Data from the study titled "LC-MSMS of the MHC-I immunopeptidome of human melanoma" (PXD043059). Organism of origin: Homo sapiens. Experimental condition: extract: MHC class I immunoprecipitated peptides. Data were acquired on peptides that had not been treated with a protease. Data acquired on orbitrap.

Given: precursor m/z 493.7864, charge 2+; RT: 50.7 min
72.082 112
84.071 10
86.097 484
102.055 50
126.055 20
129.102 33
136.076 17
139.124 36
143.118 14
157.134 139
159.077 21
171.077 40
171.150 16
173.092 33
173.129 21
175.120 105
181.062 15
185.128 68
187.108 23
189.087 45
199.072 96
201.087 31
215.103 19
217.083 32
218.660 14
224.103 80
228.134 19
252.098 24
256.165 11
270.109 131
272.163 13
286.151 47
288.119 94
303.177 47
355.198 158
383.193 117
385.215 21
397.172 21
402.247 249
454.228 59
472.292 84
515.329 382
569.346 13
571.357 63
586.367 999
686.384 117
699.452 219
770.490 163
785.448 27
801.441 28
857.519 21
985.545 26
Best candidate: ESAIAIVQR
Assignment confidence: 99%
Mods: none | Elemental formula: C42H75N13O14 | Mass error: +2.6 ppm | Bonds covered: 8 of 8 | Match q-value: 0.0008 | Protein: 1-acylglycerol-3-phosphate O-acyltransferase PNPLA3 (PNPLA3, Q9NST1) | Stretches of unproven order: none
Labelled peaks: {"586.367": "y5", "86.097": "imm(L/I)", "515.329": "y4", "402.247": "y3", "699.452": "y6", "770.490": "y7", "157.134": "internal-AI-CO", "270.109": "b3-H2O", "383.193": "b4-H2O", "72.082": "imm(V)", "175.120": "y1", "199.072": "b2-H2O", "288.119": "b3", "185.128": "internal-AI", "454.228": "b5-H2O", "102.055": "a1", "303.177": "y2", "286.151": "y2-NH3", "189.087": "a2", "217.083": "b2", "385.215": "y3-NH3", "159.077": "internal-SA", "857.519": "y8", "228.134": "internal-VQ", "272.163": "internal-SAI", "569.346": "y5-NH3", "256.165": "internal-AIA"}